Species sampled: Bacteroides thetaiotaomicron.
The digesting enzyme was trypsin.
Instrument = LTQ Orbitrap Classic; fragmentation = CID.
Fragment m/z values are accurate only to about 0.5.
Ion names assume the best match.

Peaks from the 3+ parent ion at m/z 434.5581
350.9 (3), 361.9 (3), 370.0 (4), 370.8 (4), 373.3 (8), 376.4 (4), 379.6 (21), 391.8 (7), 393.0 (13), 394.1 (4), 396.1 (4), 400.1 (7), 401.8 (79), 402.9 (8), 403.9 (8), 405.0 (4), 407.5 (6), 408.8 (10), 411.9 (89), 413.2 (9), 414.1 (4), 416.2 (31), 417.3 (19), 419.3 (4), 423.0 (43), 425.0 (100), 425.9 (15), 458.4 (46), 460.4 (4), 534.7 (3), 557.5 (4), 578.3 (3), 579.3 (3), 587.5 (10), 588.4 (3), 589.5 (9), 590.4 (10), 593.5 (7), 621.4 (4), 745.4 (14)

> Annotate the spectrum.
373.3 b7^2+, 423.0 b8^2+, 458.4 y4, 460.4 b4, 587.5 y11^2+, 745.4 b7

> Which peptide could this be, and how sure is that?
KAM(+15.99)IGNNVSHSK
P(correct): 0.99
Could also be: none close

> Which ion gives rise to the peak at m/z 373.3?
The m/z 373.3 peak is b7^2+, meaning the first 7 residues (KAMIGNN), charge 2+.

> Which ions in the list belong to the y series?
y4 and y11.

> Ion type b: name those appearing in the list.
b4, b7 and b8.

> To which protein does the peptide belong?
Large ribosomal subunit protein bL28 (rpmB, Q8A999), residues 11 to 22.